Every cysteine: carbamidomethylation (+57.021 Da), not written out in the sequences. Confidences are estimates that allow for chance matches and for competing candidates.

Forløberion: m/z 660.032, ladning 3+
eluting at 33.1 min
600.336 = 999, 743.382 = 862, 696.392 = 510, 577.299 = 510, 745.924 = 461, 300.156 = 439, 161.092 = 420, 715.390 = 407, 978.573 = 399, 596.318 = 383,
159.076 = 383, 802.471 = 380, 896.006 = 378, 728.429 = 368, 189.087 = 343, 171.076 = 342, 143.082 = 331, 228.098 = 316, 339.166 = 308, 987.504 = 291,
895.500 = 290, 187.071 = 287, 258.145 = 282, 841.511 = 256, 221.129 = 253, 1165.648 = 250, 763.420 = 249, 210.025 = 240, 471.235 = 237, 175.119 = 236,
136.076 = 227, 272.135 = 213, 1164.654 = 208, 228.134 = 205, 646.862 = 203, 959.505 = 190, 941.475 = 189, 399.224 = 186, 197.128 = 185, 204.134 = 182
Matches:
#1 STGELVVQWHLKPVEQK (firm)
Modifications: none; Chemical formula: C90H144N24O26; Theoretical neutral mass: 1977.0684 Da; Explained intensity: 60%; Bond coverage: 10 of 16; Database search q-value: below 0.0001; Source protein: Large ribosomal subunit protein uL30m (MRPL30, Q8TCC3); Species: Homo sapiens
Fragment matches:
600.336 = 999 "y5", 743.382 = 862 "n/a", 696.392 = 510 "y11²⁺", 577.299 = 510 "n/a", 745.924 = 461 "y12²⁺", 300.156 = 439 "GEL internal", 161.092 = 420 "a2", 715.390 = 407 "n/a", 978.573 = 399 "y8", 596.318 = 383 "n/a",
159.076 = 383 "TG internal", 802.471 = 380 "y13²⁺", 896.006 = 378 "y15²⁺ 13C", 728.429 = 368 "y6", 189.087 = 343 "b2", 171.076 = 342 "b2-H2O", 143.082 = 331 "n/a", 228.098 = 316 "b3-H2O", 339.166 = 308 "n/a", 987.504 = 291 "n/a",
895.500 = 290 "y15²⁺", 187.071 = 287 "GE internal", 258.145 = 282 "y2-NH3", 841.511 = 256 "y7", 221.129 = 253 "n/a", 1165.648 = 250 "y9 13C", 763.420 = 249 "n/a", 210.025 = 240 "n/a", 471.235 = 237 "n/a", 175.119 = 236 "n/a",
136.076 = 227 "n/a", 272.135 = 213 "n/a", 1164.654 = 208 "y9", 228.134 = 205 "VQ internal", 646.862 = 203 "y10²⁺", 959.505 = 190 "n/a", 941.475 = 189 "n/a", 399.224 = 186 "GELV internal", 197.128 = 185 "PV internal", 204.134 = 182 "n/a"

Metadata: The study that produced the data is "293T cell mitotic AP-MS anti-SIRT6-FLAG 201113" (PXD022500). Organism of origin: Homo sapiens. Digest: trypsin. How were the spectra acquired? On Q Exactive HF, using HCD.